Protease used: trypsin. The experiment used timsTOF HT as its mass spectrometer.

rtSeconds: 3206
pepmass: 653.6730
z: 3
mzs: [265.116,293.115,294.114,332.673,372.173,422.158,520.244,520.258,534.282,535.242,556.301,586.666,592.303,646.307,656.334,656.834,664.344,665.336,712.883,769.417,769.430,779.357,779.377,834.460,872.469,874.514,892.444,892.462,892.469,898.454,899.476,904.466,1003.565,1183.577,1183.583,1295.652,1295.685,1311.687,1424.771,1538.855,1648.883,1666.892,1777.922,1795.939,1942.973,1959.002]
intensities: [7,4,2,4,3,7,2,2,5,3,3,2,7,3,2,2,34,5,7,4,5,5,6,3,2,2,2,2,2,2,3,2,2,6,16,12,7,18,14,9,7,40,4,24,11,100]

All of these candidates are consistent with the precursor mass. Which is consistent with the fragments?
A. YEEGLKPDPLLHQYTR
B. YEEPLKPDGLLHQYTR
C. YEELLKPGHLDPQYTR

YEELLKPGHLDPQYTR, listed as C. Matches among the b and y ions: 6 for A, 6 for B and 18 for C.

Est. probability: 99%
Peak annotations:
  1959.00 p
  1666.89 y14
  664.34 y5
  1795.94 y15
  1311.69 y11
  1183.58 y10
  1424.77 y12
  1295.65 b11
  592.30 y10^2
  1648.88 y14-H2O
  422.16 b3
  712.88 y12^2
  265.12 a2
  779.38 y6
  769.43 y13^2
  534.28 b9^2
  293.12 b2
  1777.92 y15-H2O
  332.67 y5^2
  535.24 b4
  556.30 y14^3
  892.44 y7
  656.83 y11^2 M+1
  656.33 y11^2